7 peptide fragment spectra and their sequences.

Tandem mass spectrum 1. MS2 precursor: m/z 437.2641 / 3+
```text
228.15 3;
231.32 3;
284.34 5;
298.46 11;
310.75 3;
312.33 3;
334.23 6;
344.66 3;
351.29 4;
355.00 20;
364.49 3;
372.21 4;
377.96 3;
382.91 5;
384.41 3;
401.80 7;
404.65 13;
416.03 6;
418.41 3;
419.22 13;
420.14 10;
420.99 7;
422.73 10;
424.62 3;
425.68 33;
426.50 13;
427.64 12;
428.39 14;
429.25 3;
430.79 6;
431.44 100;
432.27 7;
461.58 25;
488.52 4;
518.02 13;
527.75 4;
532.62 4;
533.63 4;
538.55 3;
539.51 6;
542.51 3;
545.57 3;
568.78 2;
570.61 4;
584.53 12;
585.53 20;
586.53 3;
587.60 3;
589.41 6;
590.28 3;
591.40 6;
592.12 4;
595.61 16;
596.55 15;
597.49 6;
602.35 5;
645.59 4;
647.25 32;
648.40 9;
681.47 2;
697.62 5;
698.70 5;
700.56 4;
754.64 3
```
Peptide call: QFLNVIGIIHR [very high]
Formula: C61H100N18O14 | Theoretical neutral mass: 1308.7666 Da | Organism: Selaginella moellendorffii | Observed mass: 1308.770 Da
Ion assignments:
m/z 595.61: y5
m/z 298.46: y5++
m/z 355.00: y6++
m/z 404.65: y7++
m/z 461.58: y8++
m/z 518.02: y9++
m/z 602.35: b5
m/z 431.44: parent-H2O+++

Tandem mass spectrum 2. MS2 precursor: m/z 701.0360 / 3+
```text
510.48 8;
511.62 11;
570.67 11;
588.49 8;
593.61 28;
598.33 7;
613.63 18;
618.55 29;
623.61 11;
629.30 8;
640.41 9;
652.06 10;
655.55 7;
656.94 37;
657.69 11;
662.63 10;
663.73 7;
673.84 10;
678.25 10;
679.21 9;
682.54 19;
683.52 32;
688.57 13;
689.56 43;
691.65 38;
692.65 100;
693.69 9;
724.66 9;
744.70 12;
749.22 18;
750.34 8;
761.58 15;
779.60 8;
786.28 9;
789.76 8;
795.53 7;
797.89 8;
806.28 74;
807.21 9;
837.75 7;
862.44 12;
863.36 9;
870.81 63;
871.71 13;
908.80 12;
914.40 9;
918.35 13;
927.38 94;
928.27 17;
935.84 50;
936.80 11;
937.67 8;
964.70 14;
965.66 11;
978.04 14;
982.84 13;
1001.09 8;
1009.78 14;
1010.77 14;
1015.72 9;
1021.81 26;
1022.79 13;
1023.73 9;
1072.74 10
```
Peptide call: FTLENLASSDDAITLVHVR [very high]
Formula: C92H149N25O31 | Theoretical neutral mass: 2100.0851 Da | Observed mass: 2100.086 Da
Ion assignments:
m/z 510.48: y4
m/z 613.63: y11++
m/z 656.94: y12++
m/z 692.65: y13++
m/z 749.22: y14++
m/z 806.28: y15++
m/z 870.81: y16++
m/z 927.38: y17++
m/z 689.56: b13++
m/z 914.40: b17++

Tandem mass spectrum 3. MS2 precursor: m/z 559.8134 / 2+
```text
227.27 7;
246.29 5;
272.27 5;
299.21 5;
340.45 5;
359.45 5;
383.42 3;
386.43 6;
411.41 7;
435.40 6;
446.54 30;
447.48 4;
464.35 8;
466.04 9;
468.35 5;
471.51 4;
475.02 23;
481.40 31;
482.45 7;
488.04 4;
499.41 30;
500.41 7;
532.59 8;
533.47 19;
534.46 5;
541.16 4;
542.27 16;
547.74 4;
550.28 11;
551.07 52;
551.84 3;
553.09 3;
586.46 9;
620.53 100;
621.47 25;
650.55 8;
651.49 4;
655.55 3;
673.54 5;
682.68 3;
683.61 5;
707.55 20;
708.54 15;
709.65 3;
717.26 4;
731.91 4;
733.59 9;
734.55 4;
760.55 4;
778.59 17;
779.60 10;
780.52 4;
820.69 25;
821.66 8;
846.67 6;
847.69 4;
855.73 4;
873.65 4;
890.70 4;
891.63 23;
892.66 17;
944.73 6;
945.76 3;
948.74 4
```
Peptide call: GLQSISSSLAR [very high]
Formula: C46H83N15O17 | Theoretical neutral mass: 1117.6091 Da | Organism: Selaginella moellendorffii | Observed mass: 1117.612 Da
Ion assignments:
m/z 246.29: y2
m/z 359.45: y3
m/z 446.54: y4
m/z 533.47: y5
m/z 620.53: y6
m/z 733.59: y7
m/z 820.69: y8
m/z 948.74: y9
m/z 475.02: y9++
m/z 386.43: b4
m/z 499.41: b5
m/z 586.46: b6
m/z 673.54: b7
m/z 760.55: b8
m/z 873.65: b9
m/z 944.73: b10
m/z 466.04: y9-H2O++
m/z 481.40: b5-H2O
m/z 655.55: b7-H2O
m/z 551.07: parent-H2O++
m/z 447.48: y4 M+1
m/z 500.41: b5 M+1
m/z 534.46: y5 M+1
m/z 621.47: y6 M+1
m/z 734.55: y7 M+1
m/z 821.66: y8 M+1
m/z 945.76: b10 M+1

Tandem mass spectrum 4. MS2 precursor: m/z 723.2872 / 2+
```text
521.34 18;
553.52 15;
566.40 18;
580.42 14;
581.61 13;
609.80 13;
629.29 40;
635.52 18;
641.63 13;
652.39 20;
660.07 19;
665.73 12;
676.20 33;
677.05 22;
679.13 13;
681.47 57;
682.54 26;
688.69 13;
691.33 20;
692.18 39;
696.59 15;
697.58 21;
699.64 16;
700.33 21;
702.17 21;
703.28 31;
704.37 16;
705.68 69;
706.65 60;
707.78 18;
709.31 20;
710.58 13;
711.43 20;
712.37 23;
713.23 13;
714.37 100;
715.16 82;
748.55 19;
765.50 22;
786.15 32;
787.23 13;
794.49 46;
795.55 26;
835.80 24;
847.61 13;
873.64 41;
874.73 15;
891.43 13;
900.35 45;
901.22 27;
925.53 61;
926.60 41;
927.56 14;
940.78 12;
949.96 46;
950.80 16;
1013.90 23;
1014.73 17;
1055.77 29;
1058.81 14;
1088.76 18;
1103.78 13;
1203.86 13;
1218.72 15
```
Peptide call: GANDYMLDEM(+15.99)DR [very high]
Formula: C57H88N16O24S2 | Theoretical neutral mass: 1444.5599 Da | Observed mass: 1444.560 Da
Ion assignments:
m/z 566.40: y4
m/z 681.47: y5
m/z 794.49: y6
m/z 925.53: y7
m/z 1088.76: y8
m/z 521.34: b5
m/z 652.39: b6
m/z 765.50: b7
m/z 714.37: parent-H2O++
m/z 682.54: y5 M+1
m/z 795.55: y6 M+1
m/z 926.60: y7 M+1

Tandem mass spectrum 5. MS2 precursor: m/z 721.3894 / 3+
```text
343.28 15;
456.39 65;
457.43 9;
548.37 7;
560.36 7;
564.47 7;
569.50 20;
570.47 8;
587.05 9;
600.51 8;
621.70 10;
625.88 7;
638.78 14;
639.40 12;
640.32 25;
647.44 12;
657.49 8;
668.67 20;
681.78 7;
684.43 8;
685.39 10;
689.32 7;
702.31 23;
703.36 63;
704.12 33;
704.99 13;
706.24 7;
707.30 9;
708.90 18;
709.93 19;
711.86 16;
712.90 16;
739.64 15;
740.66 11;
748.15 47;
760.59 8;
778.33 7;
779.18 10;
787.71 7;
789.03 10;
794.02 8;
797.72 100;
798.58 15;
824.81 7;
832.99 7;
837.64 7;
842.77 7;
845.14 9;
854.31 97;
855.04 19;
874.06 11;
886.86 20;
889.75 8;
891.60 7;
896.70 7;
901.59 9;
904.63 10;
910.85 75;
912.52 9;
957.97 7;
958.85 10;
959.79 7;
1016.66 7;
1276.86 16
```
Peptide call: EAGLYDEIWQAFAVLIPVK [very high]
Formula: C104H156N22O28 | Theoretical neutral mass: 2161.1459 Da | Observed mass: 2161.146 Da
Ion assignments:
m/z 343.28: y3
m/z 456.39: y4
m/z 569.50: y5
m/z 668.67: y6
m/z 739.64: y7
m/z 886.86: y8
m/z 896.70: y15++
m/z 778.33: b7
m/z 891.60: b8
m/z 1276.86: b11
m/z 638.78: b11++
m/z 748.15: b13++
m/z 797.72: b14++
m/z 854.31: b15++
m/z 910.85: b16++
m/z 703.36: b12-H2O++
m/z 845.14: b15-H2O++
m/z 901.59: b16-H2O++
m/z 457.43: y4 M+1
m/z 570.47: y5 M+1

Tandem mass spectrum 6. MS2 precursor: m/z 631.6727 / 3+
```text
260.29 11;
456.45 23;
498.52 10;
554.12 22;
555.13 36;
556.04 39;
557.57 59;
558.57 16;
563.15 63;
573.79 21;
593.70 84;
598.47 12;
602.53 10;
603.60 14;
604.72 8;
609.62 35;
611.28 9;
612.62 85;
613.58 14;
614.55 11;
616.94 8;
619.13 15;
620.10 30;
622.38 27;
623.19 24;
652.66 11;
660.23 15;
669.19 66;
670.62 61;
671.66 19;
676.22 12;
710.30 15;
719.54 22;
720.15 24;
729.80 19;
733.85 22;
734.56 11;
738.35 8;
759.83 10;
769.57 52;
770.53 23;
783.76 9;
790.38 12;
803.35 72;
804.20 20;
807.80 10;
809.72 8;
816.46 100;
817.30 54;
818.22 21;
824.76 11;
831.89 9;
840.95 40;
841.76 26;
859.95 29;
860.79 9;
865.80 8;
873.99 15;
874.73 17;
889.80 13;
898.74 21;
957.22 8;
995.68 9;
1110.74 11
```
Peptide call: GGFKDTYPEDLLTPVLK [very high]
Formula: C88H137N19O27 | Theoretical neutral mass: 1891.9931 Da | Observed mass: 1891.996 Da
Ion assignments:
m/z 260.29: y2
m/z 456.45: y4
m/z 557.57: y5
m/z 670.62: y6
m/z 783.76: y7
m/z 898.74: y8
m/z 563.15: y10++
m/z 816.46: y14++
m/z 769.57: b7
m/z 995.68: b9
m/z 498.52: b9++
m/z 1110.74: b10
m/z 556.04: b10++
m/z 612.62: b11++
m/z 669.19: b12++
m/z 719.54: b13++
m/z 873.99: b16++
m/z 652.66: y6-H2O
m/z 603.60: b11-H2O++
m/z 558.57: y5 M+1
m/z 671.66: y6 M+1
m/z 770.53: b7 M+1

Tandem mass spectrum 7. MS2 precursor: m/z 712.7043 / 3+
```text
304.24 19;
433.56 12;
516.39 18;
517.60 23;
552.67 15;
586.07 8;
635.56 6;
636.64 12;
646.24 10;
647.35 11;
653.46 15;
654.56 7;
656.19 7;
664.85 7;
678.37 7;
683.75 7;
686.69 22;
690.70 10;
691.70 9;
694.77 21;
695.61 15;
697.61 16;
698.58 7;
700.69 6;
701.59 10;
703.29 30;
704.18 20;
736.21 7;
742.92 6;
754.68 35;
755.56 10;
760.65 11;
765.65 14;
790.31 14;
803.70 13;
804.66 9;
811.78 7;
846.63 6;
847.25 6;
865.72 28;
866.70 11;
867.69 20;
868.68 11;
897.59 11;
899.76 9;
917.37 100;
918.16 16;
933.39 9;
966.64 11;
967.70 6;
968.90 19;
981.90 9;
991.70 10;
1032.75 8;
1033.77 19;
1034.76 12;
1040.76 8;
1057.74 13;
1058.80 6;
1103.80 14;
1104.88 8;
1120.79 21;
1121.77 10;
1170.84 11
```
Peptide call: SIDELKENGAIVLTHPDER [very high]
Formula: C91H150N26O33 | Theoretical neutral mass: 2135.0859 Da | Observed mass: 2135.091 Da
Ion assignments:
m/z 304.24: y2
m/z 516.39: y4
m/z 653.46: y5
m/z 754.68: y6
m/z 867.69: y7
m/z 966.64: y8
m/z 790.31: y14++
m/z 846.63: y15++
m/z 968.90: y17++
m/z 686.69: b6
m/z 1057.74: b10
m/z 1170.84: b11
m/z 586.07: b11++
m/z 917.37: b17++
m/z 981.90: b18++
m/z 654.56: y5 M+1
m/z 755.56: y6 M+1
m/z 868.68: y7 M+1
m/z 967.70: y8 M+1
m/z 1058.80: b10 M+1

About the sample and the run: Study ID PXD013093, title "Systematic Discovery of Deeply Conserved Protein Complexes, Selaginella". The sample under study is from Selaginella moellendorffii. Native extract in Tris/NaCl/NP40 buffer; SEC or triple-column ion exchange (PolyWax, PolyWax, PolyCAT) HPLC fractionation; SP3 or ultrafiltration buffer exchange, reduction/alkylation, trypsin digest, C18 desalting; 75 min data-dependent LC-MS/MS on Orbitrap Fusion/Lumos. The protease used was trypsin. Tandem mass spectra were obtained on Orbitrap Fusion Lumos. MS2 resolution: low (0.5 m/z tolerance).